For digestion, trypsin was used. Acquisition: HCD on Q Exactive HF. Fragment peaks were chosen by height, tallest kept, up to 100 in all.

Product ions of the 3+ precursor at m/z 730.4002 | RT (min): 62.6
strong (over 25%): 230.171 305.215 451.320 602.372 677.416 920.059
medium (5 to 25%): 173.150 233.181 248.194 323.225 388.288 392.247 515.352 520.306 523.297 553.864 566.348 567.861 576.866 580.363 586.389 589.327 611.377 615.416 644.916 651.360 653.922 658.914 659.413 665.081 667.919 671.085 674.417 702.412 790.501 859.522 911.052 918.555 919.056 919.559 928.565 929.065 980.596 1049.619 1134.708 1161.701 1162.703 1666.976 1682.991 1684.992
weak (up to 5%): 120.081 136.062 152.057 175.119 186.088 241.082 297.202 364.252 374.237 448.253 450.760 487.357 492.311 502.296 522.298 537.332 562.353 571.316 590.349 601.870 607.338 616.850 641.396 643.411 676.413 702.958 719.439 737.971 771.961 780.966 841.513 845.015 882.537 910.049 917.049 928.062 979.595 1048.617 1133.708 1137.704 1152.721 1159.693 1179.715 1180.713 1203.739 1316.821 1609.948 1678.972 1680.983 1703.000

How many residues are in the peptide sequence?
Its length is 10 residues.

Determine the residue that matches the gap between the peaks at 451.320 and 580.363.
The residue mass of glutamate (E) is 129.043, which matches the gap of 129.043.

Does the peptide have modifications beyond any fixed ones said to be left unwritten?
Yes. The peptide carries the following: a TMTpro tag on the N-terminus, phosphorylation on S3, a TMTpro tag on K5, phosphorylation on S6 and a TMTpro tag on K10.

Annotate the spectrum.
[(451.320, "y1"), (580.363, "y2"), (677.416, "y3"), (790.501, "y4"), (392.247, "b1"), (520.306, "b2"), (616.850, "b5++"), (562.353, "y2-H2O"), (859.522, "y5-H3PO4"), (702.958, "y7-H3PO4++"), (502.296, "b2-H2O"), (589.327, "b3-H3PO4"), (702.412, "b4-H3PO4"), (1134.708, "b5-H3PO4"), (567.861, "b5-H3PO4++"), (651.360, "b6-H3PO4++"), (364.252, "a1"), (492.311, "a2"), (305.215, "cleaved tag")]

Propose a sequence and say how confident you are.
(tmtpro)-SQS(ph)LK(tmtpro)S(ph)IPEK(tmtpro)
How sure: confident

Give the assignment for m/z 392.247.
The peak at m/z 392.247 is the ion b1, which here means the first residue (S), charge 1+.

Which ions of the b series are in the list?
b1, b2 and b5.

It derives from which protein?
Volume-regulated anion channel subunit LRRC8C (Lrrc8c, Q8R502), residues 210 to 219.

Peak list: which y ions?
y1, y2, y3 and y4.